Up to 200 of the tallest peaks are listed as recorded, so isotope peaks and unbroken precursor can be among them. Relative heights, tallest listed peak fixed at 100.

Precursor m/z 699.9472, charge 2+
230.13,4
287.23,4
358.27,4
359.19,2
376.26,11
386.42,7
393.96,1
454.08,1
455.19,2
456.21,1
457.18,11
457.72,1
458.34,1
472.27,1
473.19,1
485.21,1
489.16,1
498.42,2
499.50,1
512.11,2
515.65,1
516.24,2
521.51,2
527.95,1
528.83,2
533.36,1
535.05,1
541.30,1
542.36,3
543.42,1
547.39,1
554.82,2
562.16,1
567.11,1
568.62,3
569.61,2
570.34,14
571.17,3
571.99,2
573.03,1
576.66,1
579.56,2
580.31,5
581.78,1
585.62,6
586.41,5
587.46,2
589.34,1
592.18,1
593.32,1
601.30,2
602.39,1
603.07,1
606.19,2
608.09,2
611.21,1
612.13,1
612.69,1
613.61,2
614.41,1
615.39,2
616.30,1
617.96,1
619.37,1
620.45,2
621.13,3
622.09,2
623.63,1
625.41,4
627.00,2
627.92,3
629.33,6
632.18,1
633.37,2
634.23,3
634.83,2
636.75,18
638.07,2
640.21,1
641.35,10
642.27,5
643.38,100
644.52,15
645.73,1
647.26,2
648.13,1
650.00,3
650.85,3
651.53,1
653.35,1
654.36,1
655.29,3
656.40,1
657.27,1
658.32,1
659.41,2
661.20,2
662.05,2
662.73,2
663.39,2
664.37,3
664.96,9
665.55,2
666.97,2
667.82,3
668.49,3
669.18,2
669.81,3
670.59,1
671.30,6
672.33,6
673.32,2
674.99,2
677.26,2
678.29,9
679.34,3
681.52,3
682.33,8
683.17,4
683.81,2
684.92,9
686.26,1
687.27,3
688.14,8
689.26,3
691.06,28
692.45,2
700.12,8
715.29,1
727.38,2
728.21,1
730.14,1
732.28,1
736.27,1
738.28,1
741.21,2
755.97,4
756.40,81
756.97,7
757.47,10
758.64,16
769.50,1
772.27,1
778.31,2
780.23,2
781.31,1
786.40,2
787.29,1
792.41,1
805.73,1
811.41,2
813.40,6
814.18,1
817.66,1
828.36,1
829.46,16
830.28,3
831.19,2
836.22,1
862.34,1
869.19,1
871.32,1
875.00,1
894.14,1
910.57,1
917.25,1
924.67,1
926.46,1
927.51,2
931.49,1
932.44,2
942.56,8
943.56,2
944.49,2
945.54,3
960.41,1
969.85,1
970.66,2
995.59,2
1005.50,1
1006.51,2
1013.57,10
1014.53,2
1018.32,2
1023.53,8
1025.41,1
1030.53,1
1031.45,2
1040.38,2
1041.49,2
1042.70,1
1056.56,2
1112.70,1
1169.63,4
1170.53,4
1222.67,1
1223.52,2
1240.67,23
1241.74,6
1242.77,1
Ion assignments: y1+ (376.26) | y3+ (586.41) | y4+ (643.38) | y6+ (829.46) | y7+ (942.56) | y8+ (1013.57) | b1+ (287.23) | b3+ (457.18) | b4+ (570.34) | b5+ (641.35) | b6+ (756.40) | b7+ (813.40) | b9+ (1023.53) | y4-H2O+ (625.41) | a4+ (542.36) | prec-H2O++ (691.06) | b4+ M+1 (571.17) | y3+ M+1 (587.46) | b5+ M+1 (642.27) | y4+ M+1 (644.52) | y6+ M+1 (830.28) | y7+ M+1 (943.56) | y8+ M+1 (1014.53)
Best match: [TMT6plex]-GVAIADGPLK[TMT6plex]
Confidence: 99%
Modified residues: a TMT 6/10/11-plex tag on the N-terminus and a TMT 6/10/11-plex tag on K10
Elemental formula: C58[13C]8H113N13[15N]2O17
Theoretical neutral mass: 1397.8648 Da
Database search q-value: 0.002
Protein match: Thiol peroxidase (tpx, P0A864)
Position in protein: 119-128
Taxon: Escherichia coli
Specificity: one end was not made by the enzyme
Residues the ladder does not order: P8-L9

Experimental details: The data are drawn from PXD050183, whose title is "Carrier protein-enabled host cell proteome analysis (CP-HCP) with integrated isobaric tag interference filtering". Organism of origin: Escherichia coli. Sample conditions: strain: DH5-alpha; material: cell lysate digest; medium: LB broth. Digestion protease: trypsin. Measured on Orbitrap Fusion (CID). The fragment scans are low resolution (about ±0.5 m/z).